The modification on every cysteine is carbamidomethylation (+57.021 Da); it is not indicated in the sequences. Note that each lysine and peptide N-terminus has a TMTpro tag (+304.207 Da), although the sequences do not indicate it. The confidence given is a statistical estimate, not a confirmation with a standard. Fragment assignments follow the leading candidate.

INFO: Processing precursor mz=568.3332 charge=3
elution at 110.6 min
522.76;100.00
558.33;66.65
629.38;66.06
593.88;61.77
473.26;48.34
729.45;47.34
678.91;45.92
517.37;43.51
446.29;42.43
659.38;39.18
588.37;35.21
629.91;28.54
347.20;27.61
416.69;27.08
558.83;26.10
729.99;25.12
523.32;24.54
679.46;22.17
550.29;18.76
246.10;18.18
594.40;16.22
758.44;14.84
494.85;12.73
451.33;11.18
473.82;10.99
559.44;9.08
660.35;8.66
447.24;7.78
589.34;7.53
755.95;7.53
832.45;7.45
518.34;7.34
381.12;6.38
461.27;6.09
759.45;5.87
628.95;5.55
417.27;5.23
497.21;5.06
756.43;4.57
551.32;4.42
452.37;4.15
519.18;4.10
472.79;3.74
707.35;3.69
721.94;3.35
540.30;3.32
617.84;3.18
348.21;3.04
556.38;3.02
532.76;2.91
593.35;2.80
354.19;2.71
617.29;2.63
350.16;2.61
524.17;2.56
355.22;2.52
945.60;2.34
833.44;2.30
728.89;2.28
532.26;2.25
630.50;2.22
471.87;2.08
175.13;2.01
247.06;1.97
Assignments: 175.13 y(1) +R, 246.10 y(2) +A, 347.20 y(3) +T, 446.29 y(4) +V, 588.37 y(6) +AA, 659.38 y(7) +A, 758.44 y(8) +V, 471.87 y(10)²⁺ +AL, 832.45 b(5), 416.69 b(5)²⁺, 945.60 b(6) +L, 473.26 b(6)²⁺, 522.76 b(7)²⁺ +V, 558.33 b(8)²⁺ +A, 629.38 b(10)²⁺ +AA, 678.91 b(11)²⁺ +V, 729.45 b(12)²⁺ +T, 755.95 b(13)-H2O²⁺, 517.37 y(5) or b(2), 593.88 y(12)²⁺ or b(9)²⁺, 447.24 y(4) isotope, 589.34 y(6) isotope, 660.35 y(7) isotope, 759.45 y(8) isotope, 833.44 b(5) isotope
Match: DPLMALVAAAVTAR [99%]
Modified residues: only the fixed ones
Monoisotopic mass: 1701.9772 Da
Intensity explained: 70%
Bonds covered: 9 of 13
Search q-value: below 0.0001
Order not shown by the fragments: D1-M4

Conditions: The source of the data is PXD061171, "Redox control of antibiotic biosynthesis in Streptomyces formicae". The sample derives from Streptomyces formicae. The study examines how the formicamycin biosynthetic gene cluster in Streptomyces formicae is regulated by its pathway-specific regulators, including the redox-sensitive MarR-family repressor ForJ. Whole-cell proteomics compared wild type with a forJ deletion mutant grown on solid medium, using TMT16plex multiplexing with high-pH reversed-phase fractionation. Experimental condition: material: whole-cell biomass; medium: SFM agar; time: 5 days growth. The proteins had been digested by trypsin. Data were collected with CID fragmentation on Orbitrap Eclipse. Low-resolution MS/MS; allow 0.5 m/z on fragment masses.